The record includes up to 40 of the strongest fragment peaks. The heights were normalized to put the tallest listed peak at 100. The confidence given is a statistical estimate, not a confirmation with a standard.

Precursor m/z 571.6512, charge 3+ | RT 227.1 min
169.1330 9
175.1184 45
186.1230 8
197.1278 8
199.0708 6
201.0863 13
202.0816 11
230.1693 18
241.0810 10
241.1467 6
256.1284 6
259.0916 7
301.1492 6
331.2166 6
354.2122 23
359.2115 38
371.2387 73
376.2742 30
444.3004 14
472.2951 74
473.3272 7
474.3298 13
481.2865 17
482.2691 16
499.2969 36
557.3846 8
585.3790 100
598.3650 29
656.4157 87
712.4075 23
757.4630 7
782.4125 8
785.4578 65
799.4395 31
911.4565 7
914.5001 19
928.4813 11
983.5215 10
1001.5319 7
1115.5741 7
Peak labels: y1 +R at 175.12, y3 +PV at 371.24, y3++ at 186.12, y4 +Q at 499.30, y5 +V at 598.37, y6 +N at 712.41, y7 +S at 799.44, y8 +E at 928.48, b1 +[+229.1629]-E at 359.21, b2 +I at 472.30, b3 +L at 585.38, b4 +A at 656.42, b5 +E at 785.46, b6 +E at 914.50, b7 +S at 1001.53, b8 +N at 1115.57, y3-NH3 at 354.21, y4-H2O at 481.29, y4-NH3 at 482.27, y7-NH3 at 782.41, y8-NH3 at 911.46, b7-H2O at 983.52, a1 at 331.22, a2 at 444.30, a3 at 557.38, a5 at 757.46, int. PV-CO at 169.13, int. PV at 197.13, int. AE at 201.09, int. SN at 202.08, int. EE-H2O at 241.08, int. EE at 259.09, int. SNV at 301.15, cleaved tag at 230.17
Sequence: [+229.1629]-EILAEESNVQPVR (confidence 0.99)
Elemental formula: C71[13C]4H126N19[15N]O25 | Share of listed intensity explained: 93% | Precursor neutral mass: 1711.932 Da | Order not shown by the fragments: P11-V12

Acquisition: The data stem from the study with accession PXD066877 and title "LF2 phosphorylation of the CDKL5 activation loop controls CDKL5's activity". The origin of the sample is Chlamydomonas reinhardtii. Sample conditions: method: TMT 6-plex, Q Exactive Plus. The protease used was trypsin. The fragmentation method was HCD.